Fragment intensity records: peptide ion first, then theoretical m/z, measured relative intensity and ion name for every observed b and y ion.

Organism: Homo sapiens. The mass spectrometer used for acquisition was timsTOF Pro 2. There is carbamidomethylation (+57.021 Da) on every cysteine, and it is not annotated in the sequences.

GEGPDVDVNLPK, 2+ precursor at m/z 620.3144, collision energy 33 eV
* 244.1656:93 y2
* 341.1456:76 b4
* 357.2496:55 y3
* 471.2926:35 y4
* 570.3610:77 y5
* 685.3879:70 y6
* 769.3363:72 b8
* 784.4564:31 y7
* 883.3792:15 b9
* 899.4833:59 y8
* 996.5360:100 y9
* 1053.5575:39 y10

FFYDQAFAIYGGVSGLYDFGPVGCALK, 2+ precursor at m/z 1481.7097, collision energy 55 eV
* 491.2646:24 y4
* 548.2861:84 y5
* 744.4073:43 y7
* 801.4287:86 y8
* 919.3985:53 b7
* 948.4971:22 y9
* 990.4356:100 b8
* 1103.5197:69 b9
* 1266.5830:20 b10
* 1479.6943:43 b13
* 1483.7250:98 y14

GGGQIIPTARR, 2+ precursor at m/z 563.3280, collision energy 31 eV
* 300.1302:55 b4
* 331.2201:10 y2
* 413.2143:64 b5
* 503.3049:63 y4
* 526.2984:86 b6
* 600.3576:100 y5
* 713.4417:53 y6
* 826.5258:11 y7
* 951.5370:23 b10

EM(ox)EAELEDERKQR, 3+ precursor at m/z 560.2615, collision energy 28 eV
* 277.0853:41 b2
* 358.7117:100 y5^2
* 406.1279:43 b3
* 416.2252:22 y6^2
* 431.2725:67 y3
* 480.7465:44 y7^2
* 537.2885:65 y8^2
* 587.3736:10 y4
* 601.8098:49 y9^2
* 637.3284:58 y10^2
* 701.8497:68 y11^2
* 716.4162:21 y5

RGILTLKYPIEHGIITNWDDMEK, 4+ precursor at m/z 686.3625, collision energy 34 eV
* 327.2139:54 b3
* 440.2980:66 b4
* 473.2976:64 b8^2
* 541.3456:49 b5
* 578.3661:63 b10^2
* 637.2498:51 y5
* 654.4297:44 b6
* 661.3083:100 y11^2
* 782.5247:51 b7
* 823.3291:66 y6
* 850.9011:53 y14^2
* 899.4274:33 y15^2
* 937.3720:61 y7
* 945.5880:14 b8
* 980.9591:83 y16^2
* 1038.4197:66 y8
* 1045.0066:16 y17^2
* 1053.5966:66 b18^2
* 1458.6682:30 y12

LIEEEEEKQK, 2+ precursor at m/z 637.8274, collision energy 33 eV
* 485.2606:20 b4
* 532.3090:24 y4
* 790.3941:100 y6
* 919.4367:65 y7
* 1048.4794:24 y8
* 1161.5634:20 y9

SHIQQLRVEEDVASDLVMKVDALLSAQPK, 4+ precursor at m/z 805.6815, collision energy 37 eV
* 338.1823:17 b3
* 530.2933:44 y5
* 546.3015:47 b9^2
* 585.3481:68 y11^2
* 643.3774:58 y6
* 668.3362:73 b11^2
* 753.3890:36 b13^2
* 756.4614:17 y7
* 756.9445:80 y14^2
* 814.4580:49 y15^2
* 827.4985:37 y8
* 910.9605:41 b16^2
* 942.5255:47 y9
* 943.0268:37 y18^2
* 960.4947:47 b17^2
* 1000.5403:73 y19^2
* 1041.5939:100 y10
* 1169.6888:44 y11

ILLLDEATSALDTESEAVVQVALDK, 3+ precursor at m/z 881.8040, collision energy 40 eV
* 375.2238:30 y3
* 446.2609:100 y4
* 673.3879:12 y6
* 752.3805:12 y14^2
* 768.4502:66 b7
* 772.4564:45 y7
* 869.4979:16 b8
* 942.5619:51 y9
* 1027.5670:32 b10
* 1140.6511:17 b11
* 1158.6365:38 y11
* 1265.6604:100 y24^2
* 1287.6791:26 y12

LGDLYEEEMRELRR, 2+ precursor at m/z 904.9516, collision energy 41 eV
* 286.1397:42 b3
* 399.2238:22 b4
* 444.3041:22 y3
* 562.2872:36 b5
* 573.3467:100 y4
* 691.3297:47 b6
* 820.3723:24 b7
* 860.4883:95 y6
* 949.4149:78 b8
* 989.5309:53 y7
* 1236.5565:38 b10
* 1365.5991:38 b11
* 1634.7843:20 b13

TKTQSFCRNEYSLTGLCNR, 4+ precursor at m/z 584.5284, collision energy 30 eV
* 449.1925:26 y3
* 562.2766:35 y4
* 619.2980:100 y5
* 626.7906:30 b10^2
* 720.3458:40 y6
* 751.8383:66 b12^2
* 833.4298:26 y7
* 1415.6372:60 b11

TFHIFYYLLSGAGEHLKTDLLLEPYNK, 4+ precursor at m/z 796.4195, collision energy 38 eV
* 261.1557:47 y2
* 382.2029:41 y6^2
* 386.1823:100 b3
* 424.2191:11 y3
* 486.7343:39 b7^2
* 495.2870:16 y8^2
* 499.2664:60 b4
* 521.2719:89 y4
* 543.2764:21 b8^2
* 646.3348:40 b5
* 650.3144:47 y5
* 763.3985:11 y6
* 809.3981:37 b6
* 876.4825:25 y7
* 885.4753:22 y15^2
* 949.5045:10 y17^2
* 972.4614:67 b7
* 989.5666:39 y8
* 993.0206:9 y18^2
* 1049.5626:9 y19^2
* 1085.5455:9 b8
* 1205.6412:41 y10
* 1285.6616:21 b10
* 1333.7362:62 y11

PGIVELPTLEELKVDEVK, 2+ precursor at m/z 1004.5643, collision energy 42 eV
* 268.1656:100 b3
* 367.2340:31 b4
* 490.2508:77 y4
* 496.2766:24 b5
* 589.3192:43 y5
* 609.3607:22 b6
* 1049.5878:11 b10
* 1291.7144:42 b12
* 1399.7679:26 y12